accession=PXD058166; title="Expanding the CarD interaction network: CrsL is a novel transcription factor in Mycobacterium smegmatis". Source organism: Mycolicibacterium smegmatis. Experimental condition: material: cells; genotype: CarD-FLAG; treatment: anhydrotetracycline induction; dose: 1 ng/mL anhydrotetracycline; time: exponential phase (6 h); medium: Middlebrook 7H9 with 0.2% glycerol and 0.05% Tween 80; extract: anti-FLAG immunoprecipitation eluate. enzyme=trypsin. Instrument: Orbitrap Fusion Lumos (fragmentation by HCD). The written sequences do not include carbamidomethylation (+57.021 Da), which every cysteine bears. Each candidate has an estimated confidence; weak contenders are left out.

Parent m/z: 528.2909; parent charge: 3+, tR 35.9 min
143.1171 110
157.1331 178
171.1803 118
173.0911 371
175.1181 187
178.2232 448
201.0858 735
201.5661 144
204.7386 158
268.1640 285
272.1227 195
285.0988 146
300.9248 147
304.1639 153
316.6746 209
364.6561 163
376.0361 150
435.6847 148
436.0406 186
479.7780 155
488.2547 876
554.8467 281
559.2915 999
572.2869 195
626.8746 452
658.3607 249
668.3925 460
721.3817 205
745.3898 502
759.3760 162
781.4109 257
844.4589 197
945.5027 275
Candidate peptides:
  AEAPGLVTVSVAGQQR	almost certain, 99%
Calculated monoisotopic mass: 1581.8475 Da
Mass error: +2.1 ppm
Intensity explained: 53%
Source protein: Large ribosomal subunit protein bL32 (rpmF, A0R3I9)
Location: 22-37
Species: Mycolicibacterium smegmatis
Residues whose order the peaks leave open: A1-E2, P4-V7, G13-Q15
Matched peaks: y5 = 559.2915, y4 = 488.2547, b2 = 201.0858, y7 = 745.3898, a2 = 173.0911, int PGL = 268.1640, y9 = 945.5027, y6 = 658.3607, b8-H2O = 721.3817, y8 = 844.4589, b3 = 272.1227, y1 = 175.1181